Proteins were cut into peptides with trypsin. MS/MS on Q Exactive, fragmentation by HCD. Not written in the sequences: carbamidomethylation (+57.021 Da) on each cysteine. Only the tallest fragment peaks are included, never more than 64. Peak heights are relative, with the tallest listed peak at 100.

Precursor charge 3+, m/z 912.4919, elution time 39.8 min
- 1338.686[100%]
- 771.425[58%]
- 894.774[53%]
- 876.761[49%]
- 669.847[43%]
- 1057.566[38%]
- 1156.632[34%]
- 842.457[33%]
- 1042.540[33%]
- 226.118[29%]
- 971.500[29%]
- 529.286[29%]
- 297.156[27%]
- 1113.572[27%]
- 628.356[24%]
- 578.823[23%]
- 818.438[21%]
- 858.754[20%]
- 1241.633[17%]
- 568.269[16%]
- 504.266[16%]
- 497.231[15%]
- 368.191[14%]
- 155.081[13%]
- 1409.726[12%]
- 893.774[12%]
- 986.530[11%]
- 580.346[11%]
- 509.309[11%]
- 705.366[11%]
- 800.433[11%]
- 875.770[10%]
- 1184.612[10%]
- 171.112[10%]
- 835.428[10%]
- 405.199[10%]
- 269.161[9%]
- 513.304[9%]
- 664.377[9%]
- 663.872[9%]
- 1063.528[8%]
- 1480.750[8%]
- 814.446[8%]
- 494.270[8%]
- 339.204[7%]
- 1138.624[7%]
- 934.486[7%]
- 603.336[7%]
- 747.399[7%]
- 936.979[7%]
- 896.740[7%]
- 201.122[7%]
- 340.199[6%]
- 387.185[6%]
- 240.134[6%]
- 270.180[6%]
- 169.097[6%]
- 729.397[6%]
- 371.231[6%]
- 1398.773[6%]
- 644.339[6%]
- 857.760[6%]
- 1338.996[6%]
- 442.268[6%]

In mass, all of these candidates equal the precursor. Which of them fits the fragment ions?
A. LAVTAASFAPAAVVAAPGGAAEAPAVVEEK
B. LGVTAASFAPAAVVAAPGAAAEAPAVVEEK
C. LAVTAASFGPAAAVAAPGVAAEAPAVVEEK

LGVTAASFAPAAVVAAPGAAAEAPAVVEEK (B). Matched b and y ion counts: 8 for A, 25 for B and 11 for C.

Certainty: firm
Interpreted peaks:
ion	m/z
internal PG	155.08
internal AP	169.10
b2+	171.11
internal VT	201.12
internal APG	226.12
internal APA	240.13
b3+	270.18
internal AAPG	297.16
internal PAAV	339.20
internal PGAAA	368.19
b4+	371.23
y3-H2O+	387.19
y3+	405.20
b5+	442.27
internal PGAAAE	497.23
y4+	504.27
internal PAAVVA	509.31
b6+	513.30
y5+	603.34
y14++	669.85
y15++	705.37
b8-H2O+	729.40
b8+	747.40
y7+	771.43
b9-H2O+	800.43
b9+	818.44
y8+	842.46
y9+	971.50
b11+	986.53
y10+	1042.54
b12+	1057.57
y11+	1113.57
b13-H2O+	1138.62
b13+	1156.63
y12+	1184.61
y13+	1241.63
y14+	1338.69
y15+	1409.73
y16+	1480.75